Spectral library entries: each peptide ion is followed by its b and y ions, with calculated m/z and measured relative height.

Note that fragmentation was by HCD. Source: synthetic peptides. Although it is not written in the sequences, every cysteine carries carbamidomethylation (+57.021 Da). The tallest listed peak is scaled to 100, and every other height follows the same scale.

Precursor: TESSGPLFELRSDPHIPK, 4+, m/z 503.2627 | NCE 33
147.113 14 y1
231.098 54 b2
244.166 100 y2
247.658 9 y4^2
296.184 67 y5^2
318.130 4 b3
357.250 14 y3
462.183 6 b5
494.309 6 y4
516.956 17 y13^3
531.806 6 y9^2
535.963 2 y14^3
591.361 36 y5
596.328 7 y10^2
669.862 28 y11^2
726.404 18 y12^2
774.930 8 y13^2
803.441 10 y14^2
846.957 3 y15^2

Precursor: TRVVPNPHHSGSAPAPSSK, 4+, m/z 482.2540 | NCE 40
147.113 21 y1
234.145 19 y2
277.176 5 b5^2
293.663 20 y6^2
321.177 22 y3
357.224 11 b3
418.230 100 y4
451.254 6 b8^2
456.293 40 b4
489.267 21 y5
519.783 17 b9^2
563.299 14 b10^2
586.320 25 y6
591.810 10 b11^2
635.326 10 b12^2
667.389 31 b6
670.845 12 b13^2
901.500 32 b8

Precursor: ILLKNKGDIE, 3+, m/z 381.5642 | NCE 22
148.060 40 y1
227.175 30 b2
261.145 3 y2
340.259 2 b3
384.261 1 b7^2
402.217 7 y7^2
441.774 50 b8^2
458.759 68 y8^2
498.316 22 b9^2
515.301 100 y9^2
561.288 1 y5
675.331 9 y6
710.492 1 b6
803.426 9 y7
882.541 18 b8
916.510 1 y8

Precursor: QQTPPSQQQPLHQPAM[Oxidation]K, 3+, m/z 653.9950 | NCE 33
147.113 7 y1
257.124 33 b2
294.148 11 y2
358.172 19 b3
364.181 8 y6^2
365.185 4 y3
462.238 54 y4
469.250 12 y8^2
590.297 8 y5
597.308 2 y10^2
639.310 3 b6
661.338 2 y11^2
685.844 1 b12^2
704.854 10 y12^2
727.356 17 y6
753.380 47 y13^2
767.368 5 b7
801.906 100 y14^2
840.440 2 y7
852.430 19 y15^2
895.427 1 b8
907.436 1 b16^2
916.460 2 y16^2
937.492 34 y8
1065.551 2 y9
1193.609 2 y10
1408.700 1 y12
1505.753 4 y13

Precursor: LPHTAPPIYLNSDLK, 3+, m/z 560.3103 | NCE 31
147.113 14 y1
211.144 3 b2
260.197 18 y2
260.648 2 b5^2
309.174 65 b6^2
345.195 3 y6^2
348.203 1 b3
357.700 64 b7^2
375.224 5 y3
414.242 3 b8^2
426.727 5 y7^2
462.256 17 y4
495.774 3 b9^2
520.288 28 b5
531.795 2 y9^2
576.299 58 y5
580.322 7 y10^2
617.341 43 b6
689.383 51 y6
714.393 4 b7
827.477 34 b8
852.446 100 y7
965.530 13 y8
990.541 15 b9
1062.583 5 y9

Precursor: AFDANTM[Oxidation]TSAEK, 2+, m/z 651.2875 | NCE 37
147.113 23 y1
219.113 82 b2
276.155 17 y2
334.140 100 b3
347.193 24 y3
392.181 2 y7^2
405.177 4 b4
434.225 43 y4
519.220 1 b5
535.272 39 y5
682.308 15 y6
767.303 1 b7
783.355 18 y7
897.398 15 y8
968.435 12 y9
1083.462 17 y10
1230.531 1 y11

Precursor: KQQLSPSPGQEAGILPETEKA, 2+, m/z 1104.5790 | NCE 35
218.150 30 y2
257.161 15 b2
347.193 10 y3
385.219 16 b3
448.240 25 y4
498.303 14 b4
577.283 6 y5
654.831 5 b13^2
674.336 100 y6
682.388 4 b6
769.420 24 b7
787.420 29 y7
900.504 4 y8
923.495 3 b9
957.525 11 y9
1028.562 10 y10
1051.553 4 b10
1157.605 4 y11
1180.596 5 b11
1251.633 5 b12
1308.654 6 b13
1342.685 3 y13
1421.738 9 b14
1439.738 10 y14
1534.822 5 b15
1623.822 4 y16

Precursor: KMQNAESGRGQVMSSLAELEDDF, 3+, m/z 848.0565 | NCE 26
166.086 52 y1
281.113 28 y2
396.140 5 y3
573.281 6 b5
638.267 6 y5
643.817 13 b12^2
709.337 16 b13^2
752.853 8 b14^2
796.369 17 b15^2
852.911 38 b16^2
888.430 47 b17^2
952.951 100 b18^2
1009.493 88 b19^2
1074.015 26 b20^2
1131.528 17 b21^2
1189.042 16 b22^2

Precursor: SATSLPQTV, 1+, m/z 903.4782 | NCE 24
159.076 1 b2
219.134 1 y2
260.124 1 b3
347.156 1 b4
347.193 1 y3
444.245 100 y4
460.240 5 b5
557.329 4 y5
644.361 1 y6
685.352 2 b7
745.409 1 y7
786.399 4 b8

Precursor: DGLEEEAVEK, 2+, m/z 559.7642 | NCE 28
147.113 17 y1
173.056 13 b2
276.155 16 y2
286.140 32 b3
375.224 8 y3
415.182 9 b4
446.261 13 y4
473.740 20 y8^2
575.304 19 y5
704.346 61 y6
833.389 100 y7
843.373 3 b8
946.473 6 y8

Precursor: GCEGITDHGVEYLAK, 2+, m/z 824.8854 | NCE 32
147.113 61 y1
218.059 78 b2
218.150 100 y2
331.234 36 y3
347.102 30 b3
404.123 35 b4
458.748 9 y8^2
494.297 36 y4
517.208 10 b5
566.785 21 y10^2
623.327 32 y11^2
623.340 32 y5
651.838 50 y12^2
659.772 18 b12^2
716.359 28 y13^2
779.430 63 y7
796.375 17 y14^2
870.341 29 b8
916.489 63 y8
927.362 9 b9
1026.431 26 b10
1031.516 28 y9
1132.563 98 y10
1155.474 74 b11
1245.647 9 y11
1302.669 37 y12
1318.537 69 b12
1431.621 46 b13
1502.658 26 b14

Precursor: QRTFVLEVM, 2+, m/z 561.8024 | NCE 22
150.058 24 y1
249.127 38 y2
373.221 6 b6^2
378.169 4 y3
437.743 56 b7^2
487.277 48 b8^2
491.253 4 y4
533.283 4 b4
632.352 14 b5
745.436 21 b6
874.478 100 b7
973.547 35 b8